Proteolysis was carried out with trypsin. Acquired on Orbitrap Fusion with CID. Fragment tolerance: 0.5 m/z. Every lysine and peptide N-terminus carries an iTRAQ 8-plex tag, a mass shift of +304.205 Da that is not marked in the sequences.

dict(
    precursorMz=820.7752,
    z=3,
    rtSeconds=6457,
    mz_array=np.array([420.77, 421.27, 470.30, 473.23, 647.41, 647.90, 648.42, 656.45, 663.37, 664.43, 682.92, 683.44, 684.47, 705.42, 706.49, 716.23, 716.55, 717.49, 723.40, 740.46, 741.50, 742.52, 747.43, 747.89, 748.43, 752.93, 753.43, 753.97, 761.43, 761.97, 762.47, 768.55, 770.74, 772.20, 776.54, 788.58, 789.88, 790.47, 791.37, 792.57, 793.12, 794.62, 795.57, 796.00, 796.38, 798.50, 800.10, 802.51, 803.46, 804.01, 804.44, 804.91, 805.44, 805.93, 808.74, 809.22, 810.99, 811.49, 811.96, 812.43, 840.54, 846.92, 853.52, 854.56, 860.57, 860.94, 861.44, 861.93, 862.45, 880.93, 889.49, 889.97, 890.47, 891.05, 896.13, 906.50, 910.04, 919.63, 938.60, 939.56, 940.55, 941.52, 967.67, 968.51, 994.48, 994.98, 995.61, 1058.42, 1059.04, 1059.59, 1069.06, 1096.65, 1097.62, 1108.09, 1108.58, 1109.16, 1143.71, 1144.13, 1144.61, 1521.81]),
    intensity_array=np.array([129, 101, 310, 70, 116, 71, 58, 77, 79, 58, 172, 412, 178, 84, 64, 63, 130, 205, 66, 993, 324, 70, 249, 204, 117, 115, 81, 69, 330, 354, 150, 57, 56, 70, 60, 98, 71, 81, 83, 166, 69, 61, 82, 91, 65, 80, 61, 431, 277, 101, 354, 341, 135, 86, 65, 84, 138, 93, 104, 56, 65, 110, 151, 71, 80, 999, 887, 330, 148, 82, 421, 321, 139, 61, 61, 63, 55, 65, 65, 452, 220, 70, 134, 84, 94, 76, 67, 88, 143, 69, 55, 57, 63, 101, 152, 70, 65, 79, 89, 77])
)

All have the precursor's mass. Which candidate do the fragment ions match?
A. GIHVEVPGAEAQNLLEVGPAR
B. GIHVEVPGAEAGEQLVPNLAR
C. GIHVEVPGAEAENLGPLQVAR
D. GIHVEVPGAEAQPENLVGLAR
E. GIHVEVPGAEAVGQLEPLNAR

It's C: GIHVEVPGAEAENLGPLQVAR.

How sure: 0.99
Assignments:
* 420.77 = b5++
* 470.30 = b6++
* 473.23 = y4+
* 647.41 = b10++
* 682.92 = b11++
* 683.44 = y6+
* 723.40 = y7-NH3+
* 740.46 = y7+
* 741.50 = y7+ iso1
* 747.43 = b12++
* 761.43 = y15++
* 795.57 = b13-H2O++
* 804.44 = b13++
* 810.99 = y16++
* 840.54 = b5+
* 853.52 = y8+
* 854.56 = y8+ iso1
* 860.94 = b14++
* 889.49 = b15++
* 939.56 = b6+
* 940.55 = b6+ iso1
* 967.67 = y9+
* 968.51 = y9+ iso1
* 994.48 = b17++
* 1059.04 = b18++
* 1096.65 = y10+
* 1108.58 = b19++
* 1143.71 = b20++
* 1521.81 = y15+